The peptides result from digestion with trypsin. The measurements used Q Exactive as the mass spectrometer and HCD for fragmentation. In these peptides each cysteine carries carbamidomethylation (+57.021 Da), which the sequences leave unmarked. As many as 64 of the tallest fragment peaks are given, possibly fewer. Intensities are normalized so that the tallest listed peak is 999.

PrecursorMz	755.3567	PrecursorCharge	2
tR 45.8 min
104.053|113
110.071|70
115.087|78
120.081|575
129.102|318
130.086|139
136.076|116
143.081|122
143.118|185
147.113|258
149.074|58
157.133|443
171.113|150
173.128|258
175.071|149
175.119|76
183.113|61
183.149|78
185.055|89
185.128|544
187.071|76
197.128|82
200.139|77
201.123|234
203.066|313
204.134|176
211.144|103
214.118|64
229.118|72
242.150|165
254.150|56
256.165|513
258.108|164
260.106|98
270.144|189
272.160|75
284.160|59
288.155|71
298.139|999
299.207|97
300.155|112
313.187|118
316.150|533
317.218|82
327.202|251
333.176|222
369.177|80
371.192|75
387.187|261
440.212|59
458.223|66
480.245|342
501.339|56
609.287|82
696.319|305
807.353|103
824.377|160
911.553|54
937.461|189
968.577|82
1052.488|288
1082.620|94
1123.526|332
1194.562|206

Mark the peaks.
147.113 y1 +K, 333.176 y3 +GE, 480.245 y4 +F, 609.287 y5 +E, 696.319 y6 +S, 824.377 y7 +Q, 937.461 y8 +L, 1052.488 y9 +D, 1123.526 y10 +A, 1194.562 y11 +A, 203.066 b2 +DS, 316.150 b3 +L, 387.187 b4 +A, 458.223 b5 +A, 129.102 y1-H2O, 130.086 y1-NH3, 807.353 y7-NH3, 185.055 b2-H2O, 298.139 b3-H2O, 369.177 b4-H2O, 440.212 b5-H2O, 175.071 a2, 288.155 a3, 115.087 internal AA-CO, 143.081 internal AA, 173.128 internal SL-CO, 183.113 internal SL-H2O, 187.071 internal AD, 201.123 internal SL, 229.118 internal DL, 242.150 internal LQ, 254.150 internal SLA-H2O, 258.108 internal AAD, 272.160 internal SLA, 300.155 internal ADL, 371.192 internal LAAD, 120.081 imm F

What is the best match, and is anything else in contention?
{"DSLAADLQSEFGEK": 0.99}
Probable co-eluting peptide: AIAAVNGPIAEALIGK (2+, m/z 754.45): 185.128 b2, 204.134 y2, 256.165 b3, 317.218 y3, 327.202 b4, 501.339 y5, 911.553 y9, 968.577 y10, 1082.620 y11